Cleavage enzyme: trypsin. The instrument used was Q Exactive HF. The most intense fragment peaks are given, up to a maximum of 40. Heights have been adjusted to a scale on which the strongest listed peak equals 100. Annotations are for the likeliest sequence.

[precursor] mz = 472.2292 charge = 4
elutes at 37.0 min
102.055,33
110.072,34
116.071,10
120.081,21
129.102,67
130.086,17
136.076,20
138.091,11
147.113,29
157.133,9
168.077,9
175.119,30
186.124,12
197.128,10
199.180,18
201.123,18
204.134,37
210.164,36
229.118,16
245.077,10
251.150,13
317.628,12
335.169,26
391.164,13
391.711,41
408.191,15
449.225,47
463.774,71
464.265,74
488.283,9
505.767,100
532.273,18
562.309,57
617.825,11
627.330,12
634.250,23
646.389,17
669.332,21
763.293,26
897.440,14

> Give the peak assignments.
147.113 = y1, 204.134 = y2, 532.273 = y5, 669.332 = y6, 335.169 = y6++, 391.711 = y7++, 897.440 = y8, 449.225 = y8++, 505.767 = y9++, 562.309 = y10++, 391.164 = b3, 634.250 = b5, 317.628 = b5++, 763.293 = b6, 129.102 = y1-H2O, 130.086 = y1-NH3, 186.124 = y2-H2O, 617.825 = y11-H2O++, 201.123 = internal-LD-CO, 229.118 = internal-LD, 245.077 = internal-DE, 251.150 = internal-LH, 102.055 = imm(E), 110.072 = imm(H)

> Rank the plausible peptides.
  KDM[+15.9949]QDELLDLHDNVGK (99%)

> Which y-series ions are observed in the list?
y1, y2, y5, y6, y7, y8, y9 and y10.

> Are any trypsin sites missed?
1, namely after K1.